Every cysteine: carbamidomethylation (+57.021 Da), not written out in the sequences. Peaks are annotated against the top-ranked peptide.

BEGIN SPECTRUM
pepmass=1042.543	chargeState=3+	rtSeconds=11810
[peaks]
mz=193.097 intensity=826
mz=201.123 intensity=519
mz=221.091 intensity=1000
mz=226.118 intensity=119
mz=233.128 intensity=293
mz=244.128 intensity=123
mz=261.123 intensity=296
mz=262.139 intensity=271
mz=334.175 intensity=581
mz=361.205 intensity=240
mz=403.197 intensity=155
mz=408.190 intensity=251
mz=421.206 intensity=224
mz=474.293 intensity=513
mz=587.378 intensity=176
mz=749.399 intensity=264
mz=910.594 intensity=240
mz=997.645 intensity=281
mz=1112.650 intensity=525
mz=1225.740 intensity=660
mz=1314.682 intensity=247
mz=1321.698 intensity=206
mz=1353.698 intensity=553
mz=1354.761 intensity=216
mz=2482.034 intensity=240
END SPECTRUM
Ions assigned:
  262.139 y2 +DK
  361.205 y3 +V
  474.293 y4 +L
  587.378 y5 +L
  910.594 y8 +PLL
  1112.650 y10 +DS
  1225.740 y11 +L
  1354.761 y12 +E
  221.091 b2 +GY
  334.175 b3 +L
  421.206 b4 +S
  244.128 y2-H2O
  403.197 b4-H2O
  193.097 a2
  201.123 internal LS
  233.128 internal PY-CO
  261.123 internal PY
  408.190 internal PYF
  749.399 internal PYFVNK
Best candidate: GYLSPYFVNKPDTM[Oxidation]AAELDSPLLLLVDK
Est. probability: 90%
Alternative assignments: nothing close
Monoisotopic mass: 3124.6042 Da; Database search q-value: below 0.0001; Species: Pseudomonas aeruginosa

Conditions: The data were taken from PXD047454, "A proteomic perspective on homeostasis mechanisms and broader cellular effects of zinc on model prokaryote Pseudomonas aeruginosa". Species: Pseudomonas aeruginosa PAO1. Sample details: material: cells; medium: M9 minimal medium; time: 16 h (mid-log phase). Protein cleavage by trypsin. Note that the instrument was Q Exactive.